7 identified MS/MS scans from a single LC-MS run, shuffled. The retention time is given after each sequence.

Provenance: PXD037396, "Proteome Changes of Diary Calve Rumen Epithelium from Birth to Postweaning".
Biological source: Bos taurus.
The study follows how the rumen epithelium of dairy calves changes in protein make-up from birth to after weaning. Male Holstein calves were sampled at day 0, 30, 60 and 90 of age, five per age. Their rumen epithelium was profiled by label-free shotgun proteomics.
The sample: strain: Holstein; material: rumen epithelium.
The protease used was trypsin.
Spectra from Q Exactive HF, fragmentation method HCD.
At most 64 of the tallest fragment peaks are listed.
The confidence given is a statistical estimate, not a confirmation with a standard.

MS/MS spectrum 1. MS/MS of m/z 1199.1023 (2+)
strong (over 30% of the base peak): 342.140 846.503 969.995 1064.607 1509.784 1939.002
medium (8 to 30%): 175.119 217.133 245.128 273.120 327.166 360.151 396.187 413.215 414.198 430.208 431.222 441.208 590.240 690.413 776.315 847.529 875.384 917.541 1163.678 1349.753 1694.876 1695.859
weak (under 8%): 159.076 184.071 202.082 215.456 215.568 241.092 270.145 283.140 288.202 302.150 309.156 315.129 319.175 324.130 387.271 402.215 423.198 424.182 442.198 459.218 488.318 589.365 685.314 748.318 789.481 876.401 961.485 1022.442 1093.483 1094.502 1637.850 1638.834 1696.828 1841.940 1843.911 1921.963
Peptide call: TGNSVPFGQC[+57.0215]WVFAGVTTTVLR [very strong]
Ions assigned: 159.076 = b2, 175.119 = y1, 184.071 = internal NS-H2O, 202.082 = internal NS, 217.133 = internal PF-CO, 245.128 = internal PF, 273.120 = b3, 288.202 = y2, 302.150 = internal PFG, 342.140 = b4-H2O, 360.151 = b4, 387.271 = y3, 430.208 = internal PFGQ, 431.222 = a5, 441.208 = b5-H2O, 459.218 = b5, 488.318 = y4, 589.365 = y5, 590.240 = internal PFGQC[+57.0215], 690.413 = y6, 776.315 = internal PFGQC[+57.0215]W, 789.481 = y7, 846.503 = y8, 917.541 = y9, 961.485 = y17-NH3^2, 969.995 = y17^2, 1064.607 = y10, 1163.678 = y11, 1349.753 = y12, 1509.784 = y13, 1637.850 = y14, 1694.876 = y15, 1841.940 = y16, 1921.963 = y17-NH3, 1939.002 = y17
Retention time: 54.4 min

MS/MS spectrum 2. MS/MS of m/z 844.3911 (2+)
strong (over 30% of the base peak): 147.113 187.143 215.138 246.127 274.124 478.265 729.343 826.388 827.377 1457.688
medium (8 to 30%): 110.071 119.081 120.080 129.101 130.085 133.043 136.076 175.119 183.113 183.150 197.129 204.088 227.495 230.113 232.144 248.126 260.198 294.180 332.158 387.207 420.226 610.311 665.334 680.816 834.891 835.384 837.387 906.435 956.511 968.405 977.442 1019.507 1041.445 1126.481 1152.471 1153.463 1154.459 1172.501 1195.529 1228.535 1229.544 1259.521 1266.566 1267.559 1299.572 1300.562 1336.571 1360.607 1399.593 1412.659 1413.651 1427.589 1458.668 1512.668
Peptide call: TILTSMGM[+15.9949]GDAFSQGR [very strong]
Ions assigned: 120.080 = imm. F, 175.119 = y1, 187.143 = a2, 197.129 = b2-H2O, 215.138 = b2, 232.144 = y2, 665.334 = y6, 835.384 = prec-H2O^2, 837.387 = y8, 977.442 = y10-CH4SO, 1041.445 = y10, 1154.459 = y11-H2O, 1172.501 = y11, 1259.521 = y12
Retention time: 39.5 min

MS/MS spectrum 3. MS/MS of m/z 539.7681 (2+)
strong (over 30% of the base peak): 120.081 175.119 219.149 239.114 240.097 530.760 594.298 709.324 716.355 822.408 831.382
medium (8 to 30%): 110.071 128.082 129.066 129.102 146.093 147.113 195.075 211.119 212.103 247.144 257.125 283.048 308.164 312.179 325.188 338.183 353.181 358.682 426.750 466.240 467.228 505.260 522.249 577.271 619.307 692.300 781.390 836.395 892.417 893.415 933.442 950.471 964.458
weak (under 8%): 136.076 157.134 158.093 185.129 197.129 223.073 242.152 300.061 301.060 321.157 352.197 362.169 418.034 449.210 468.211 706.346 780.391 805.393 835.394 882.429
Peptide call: QQLDQQYR [very strong]
Ions assigned: 136.076 = imm. Y, 158.093 = y1-NH3, 175.119 = y1, 239.114 = b2-H2O, 240.097 = b2-NH3, 242.152 = internal QL, 257.125 = b2, 321.157 = y2-NH3, 338.183 = y2, 352.197 = b3-H2O, 353.181 = b3-NH3, 449.210 = y3-NH3, 466.240 = y3, 467.228 = b4-H2O, 468.211 = b4-NH3, 530.760 = prec-H2O^2, 577.271 = y4-NH3, 594.298 = y4, 692.300 = y5-NH3, 709.324 = y5, 805.393 = y6-NH3, 822.408 = y6, 933.442 = y7-NH3, 950.471 = y7
Retention time: 12.0 min

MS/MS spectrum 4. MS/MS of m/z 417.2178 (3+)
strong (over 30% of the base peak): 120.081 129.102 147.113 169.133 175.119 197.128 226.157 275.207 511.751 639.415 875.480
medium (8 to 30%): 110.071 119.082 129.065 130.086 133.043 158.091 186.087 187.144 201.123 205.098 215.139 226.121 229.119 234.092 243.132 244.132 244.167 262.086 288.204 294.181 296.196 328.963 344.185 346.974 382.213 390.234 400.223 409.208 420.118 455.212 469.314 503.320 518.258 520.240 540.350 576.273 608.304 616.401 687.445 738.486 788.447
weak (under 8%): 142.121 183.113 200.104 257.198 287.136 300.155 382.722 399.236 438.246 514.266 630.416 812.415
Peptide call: ITC[+57.0215]SGDLLDKK [very strong]
Ions assigned: 129.102 = y1-H2O, 130.086 = y1-NH3, 133.043 = imm. C(cam), 147.113 = y1, 187.144 = a2, 197.128 = b2-H2O, 215.139 = b2, 257.198 = y2-H2O, 275.207 = y2, 390.234 = y3, 420.118 = internal C[+57.0215]SGD, 438.246 = y8^2, 503.320 = y4, 518.258 = y9^2, 616.401 = y5, 788.447 = y7, 875.480 = y8
Retention time: 16.6 min

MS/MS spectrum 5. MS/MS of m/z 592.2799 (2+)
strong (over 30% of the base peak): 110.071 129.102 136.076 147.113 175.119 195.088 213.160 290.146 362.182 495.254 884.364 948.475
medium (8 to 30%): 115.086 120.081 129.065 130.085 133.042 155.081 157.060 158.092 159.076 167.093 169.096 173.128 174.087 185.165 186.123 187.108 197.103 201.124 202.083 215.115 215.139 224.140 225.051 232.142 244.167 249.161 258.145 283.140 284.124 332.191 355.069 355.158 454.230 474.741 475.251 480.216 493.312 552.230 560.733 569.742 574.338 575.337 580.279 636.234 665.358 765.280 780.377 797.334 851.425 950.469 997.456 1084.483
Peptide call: VSISGC[+57.0215]GSNFR [very strong]
Ions assigned: 120.081 = imm. F, 133.042 = imm. C(cam), 158.092 = y1-NH3, 169.096 = b2-H2O, 175.119 = y1, 187.108 = b2, 258.145 = internal ISG, 580.279 = y5, 797.334 = y7, 884.364 = y8, 997.456 = y9, 1084.483 = y10
Retention time: 21.0 min

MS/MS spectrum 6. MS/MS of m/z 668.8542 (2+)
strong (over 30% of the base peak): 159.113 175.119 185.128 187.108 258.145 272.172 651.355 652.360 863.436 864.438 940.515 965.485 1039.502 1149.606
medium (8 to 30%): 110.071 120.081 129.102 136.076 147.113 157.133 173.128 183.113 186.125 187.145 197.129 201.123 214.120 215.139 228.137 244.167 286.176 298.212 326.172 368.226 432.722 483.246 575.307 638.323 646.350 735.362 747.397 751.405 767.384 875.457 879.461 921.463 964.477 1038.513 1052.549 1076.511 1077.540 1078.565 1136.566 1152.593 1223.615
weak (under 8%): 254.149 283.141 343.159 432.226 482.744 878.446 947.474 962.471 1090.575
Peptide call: IAIC[+57.0215]GAISVYNR [very strong]
Ions assigned: 136.076 = imm. Y, 157.133 = a2, 175.119 = y1, 185.128 = b2, 298.212 = b3, 638.323 = y5, 751.405 = y6, 879.461 = y8, 1039.502 = y9, 1152.593 = y10, 1223.615 = y11
Retention time: 39.0 min

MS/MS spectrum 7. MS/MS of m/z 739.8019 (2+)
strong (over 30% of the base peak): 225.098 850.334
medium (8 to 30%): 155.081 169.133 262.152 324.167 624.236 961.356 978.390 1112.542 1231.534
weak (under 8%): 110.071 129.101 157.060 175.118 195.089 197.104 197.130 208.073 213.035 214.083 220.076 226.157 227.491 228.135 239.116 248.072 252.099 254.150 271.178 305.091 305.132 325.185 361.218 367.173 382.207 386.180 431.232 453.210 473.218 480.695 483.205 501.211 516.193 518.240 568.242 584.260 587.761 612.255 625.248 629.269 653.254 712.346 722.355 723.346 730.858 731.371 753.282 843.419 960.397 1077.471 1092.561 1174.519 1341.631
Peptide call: SC[+57.0215]GPVQPESC[+57.0215]DSR [very strong]
Ions assigned: 155.081 = internal GP, 175.118 = y1, 220.076 = a2, 228.135 = internal VQ, 248.072 = b2, 254.150 = internal GPV, 262.152 = y2, 305.091 = b3, 325.185 = internal PVQ, 382.207 = internal GPVQ, 473.218 = a5, 480.695 = y8-H2O^2, 483.205 = b5-H2O, 501.211 = b5, 587.761 = y10^2, 624.236 = y5, 629.269 = b6, 753.282 = y6, 850.334 = y7, 961.356 = y8-NH3, 978.390 = y8, 1077.471 = y9, 1174.519 = y10, 1231.534 = y11
Retention time: 10.5 min